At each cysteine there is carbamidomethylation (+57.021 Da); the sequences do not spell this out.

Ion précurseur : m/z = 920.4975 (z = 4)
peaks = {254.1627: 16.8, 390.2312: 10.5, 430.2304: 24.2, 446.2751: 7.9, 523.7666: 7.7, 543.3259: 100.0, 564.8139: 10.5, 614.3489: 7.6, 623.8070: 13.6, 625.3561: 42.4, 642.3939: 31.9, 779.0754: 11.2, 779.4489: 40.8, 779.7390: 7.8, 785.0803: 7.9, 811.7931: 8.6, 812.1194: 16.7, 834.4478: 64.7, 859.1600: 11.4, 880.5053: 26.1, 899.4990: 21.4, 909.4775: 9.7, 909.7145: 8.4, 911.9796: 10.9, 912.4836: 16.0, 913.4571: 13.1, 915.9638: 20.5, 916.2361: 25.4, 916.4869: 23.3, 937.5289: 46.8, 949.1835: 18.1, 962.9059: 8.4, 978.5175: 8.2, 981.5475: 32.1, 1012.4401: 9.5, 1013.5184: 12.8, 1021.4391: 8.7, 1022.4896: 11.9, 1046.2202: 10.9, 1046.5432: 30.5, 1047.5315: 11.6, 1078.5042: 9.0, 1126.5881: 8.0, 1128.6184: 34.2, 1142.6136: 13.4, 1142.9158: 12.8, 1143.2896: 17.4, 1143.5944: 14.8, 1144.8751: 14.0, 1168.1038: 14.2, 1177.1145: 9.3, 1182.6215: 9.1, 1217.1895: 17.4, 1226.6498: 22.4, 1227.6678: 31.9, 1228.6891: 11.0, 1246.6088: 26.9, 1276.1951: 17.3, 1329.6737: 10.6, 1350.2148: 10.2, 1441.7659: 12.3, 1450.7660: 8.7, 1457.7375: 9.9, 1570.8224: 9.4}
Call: PRPPTAVDPDAEPTLLREPQATVVFTTHVPTLGR
ID confidence: 0.90
Intensity explained: 59%
Cleavages seen: 15 of 33
Source protein: Laminin subunit alpha-5 (LAMA5, O15230)
Position in protein: 1265-1298
Measured neutral mass: 3677.961 Da
Residues the ladder does not order: P1-R2, P3-D8, P9-D10, A11-E12, P13-E18, P19-A21, T31-R34
Peak identities:
b2 254.1627
y7++ 390.2312
y4 446.2751
b10++ 523.7666
y5 543.3259
y10++ 564.8139
y11++ 614.3489
b12++ 623.8070
y6 642.3939
y7 779.4489
b22+++ 785.0803
y22+++ 811.7931
b8 834.4478
y8 880.5053
precursor-NH3++++ 916.2361
precursor-NH3++++ isotope 916.4869
y26+++ 949.1835
b18++ 978.5175
y9 981.5475
b29+++ 1046.2202
b10 1046.5432
b21++ 1126.5881
y10 1128.6184
y32+++ 1142.6136
b22-H2O++ 1168.1038
b22++ 1177.1145
y22++ 1217.1895
b23++ 1226.6498
b12 1246.6088
b24++ 1276.1951
b27-H2O++ 1441.7659
b27++ 1450.7660

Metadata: The biological source of the sample is Homo sapiens. Conditions of this sample: material: lung tissue; clinical group: lung adenocarcinoma tumor; method: nanoLC-MS/MS, Q Exactive Plus, data-dependent, label-free. The protease here was trypsin. Fragmentation technique: HCD.